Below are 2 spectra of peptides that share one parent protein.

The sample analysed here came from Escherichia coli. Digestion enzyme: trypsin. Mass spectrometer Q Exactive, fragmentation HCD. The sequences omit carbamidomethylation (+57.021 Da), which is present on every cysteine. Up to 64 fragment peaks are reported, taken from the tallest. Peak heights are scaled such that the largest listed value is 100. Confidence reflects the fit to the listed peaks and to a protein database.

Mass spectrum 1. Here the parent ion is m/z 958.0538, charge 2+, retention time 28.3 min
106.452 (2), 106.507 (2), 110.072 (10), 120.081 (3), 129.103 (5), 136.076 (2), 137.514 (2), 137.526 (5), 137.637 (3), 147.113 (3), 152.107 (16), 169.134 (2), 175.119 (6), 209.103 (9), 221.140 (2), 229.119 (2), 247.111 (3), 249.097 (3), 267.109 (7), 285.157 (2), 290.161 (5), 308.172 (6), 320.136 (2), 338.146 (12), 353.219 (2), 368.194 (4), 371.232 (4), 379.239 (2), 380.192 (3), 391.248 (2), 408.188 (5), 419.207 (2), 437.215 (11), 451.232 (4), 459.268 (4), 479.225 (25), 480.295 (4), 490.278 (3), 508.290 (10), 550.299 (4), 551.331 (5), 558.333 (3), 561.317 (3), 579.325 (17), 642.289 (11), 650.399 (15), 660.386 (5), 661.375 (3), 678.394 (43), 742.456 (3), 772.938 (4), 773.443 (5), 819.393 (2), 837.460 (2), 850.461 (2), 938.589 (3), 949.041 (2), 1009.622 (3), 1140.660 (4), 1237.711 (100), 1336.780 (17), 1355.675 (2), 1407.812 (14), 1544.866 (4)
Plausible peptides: {"KLEHAVPMAK[Crotonyl]ALVAGGVR": "very high, 99%"}
Peak identities:
110.072 immonium H
175.119 y1
209.103 internal HA
249.097 internal EH-H2O
267.109 internal EH
285.157 internal VAGG
308.172 internal HAV
320.136 internal EHA-H2O
338.146 internal EHA
353.219 b3-H2O
371.232 b3
380.192 internal LEH
437.215 internal EHAV
451.232 internal LEHA
459.268 y5
480.295 a4
490.278 b4-H2O
508.290 b4
551.331 a5
558.333 y6
561.317 b5-H2O
579.325 b5
650.399 a6
660.386 b6-H2O
661.375 b6-NH3
678.394 b6
742.456 y8
772.938 y15²⁺
773.443 y15²⁺ 13C
837.460 y16²⁺
938.589 y9
949.041 precursor-H2O²⁺
1009.622 y10
1140.660 y11
1237.711 y12
1336.780 y13
1407.812 y14
1544.866 y15

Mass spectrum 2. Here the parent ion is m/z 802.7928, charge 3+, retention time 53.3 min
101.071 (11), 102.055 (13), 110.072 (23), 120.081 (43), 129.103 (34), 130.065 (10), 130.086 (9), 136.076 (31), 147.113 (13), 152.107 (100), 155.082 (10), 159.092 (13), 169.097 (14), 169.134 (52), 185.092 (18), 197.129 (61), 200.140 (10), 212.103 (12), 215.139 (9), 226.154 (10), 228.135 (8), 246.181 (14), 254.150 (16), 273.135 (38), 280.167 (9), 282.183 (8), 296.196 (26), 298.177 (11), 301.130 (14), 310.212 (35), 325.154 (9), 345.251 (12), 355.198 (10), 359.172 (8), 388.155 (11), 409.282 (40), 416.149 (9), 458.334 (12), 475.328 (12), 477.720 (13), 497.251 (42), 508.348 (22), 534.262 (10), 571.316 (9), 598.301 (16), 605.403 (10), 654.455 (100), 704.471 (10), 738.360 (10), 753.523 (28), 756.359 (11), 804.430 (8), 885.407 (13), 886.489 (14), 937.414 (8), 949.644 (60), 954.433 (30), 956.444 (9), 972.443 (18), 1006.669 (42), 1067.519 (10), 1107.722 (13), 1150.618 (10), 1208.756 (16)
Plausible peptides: {"NWK[Crotonyl]TSAESILTTGPVVPVIVVK": "very high, 99%"}
Peak identities:
102.055 immonium E
129.103 y1-H2O
130.086 y1-NH3
147.113 y1
155.082 internal GP
159.092 immonium W
169.134 internal PV-CO
197.129 internal PV
215.139 internal LT
246.181 y2
254.150 internal GPV
273.135 a2
280.167 internal K[Crotonyl]T-H2O
296.196 internal PVV
298.177 internal K[Crotonyl]T
301.130 b2
310.212 internal PVI
345.251 y3
355.198 internal TGPV
409.282 internal VPVI
458.334 y4
475.328 y9²⁺
477.720 b8-H2O²⁺
497.251 b3
508.348 internal PVIVV
534.262 b9-H2O²⁺
598.301 b4
605.403 internal PVVPVI
654.455 y6
738.360 b6-H2O
753.523 y7
885.407 b7
949.644 y9
954.433 b8-H2O
972.443 b8
1006.669 y10
1067.519 b9-H2O
1107.722 y11
1208.756 y12

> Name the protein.
KHG/KDPG aldolase (eda, P0A957).

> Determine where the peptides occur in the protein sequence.
NWKTSAESILTTGPVVPVIVVK (3-24), KLEHAVPMAKALVAGGVR (25-42).

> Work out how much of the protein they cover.
19%, that is 40 of 213 residues.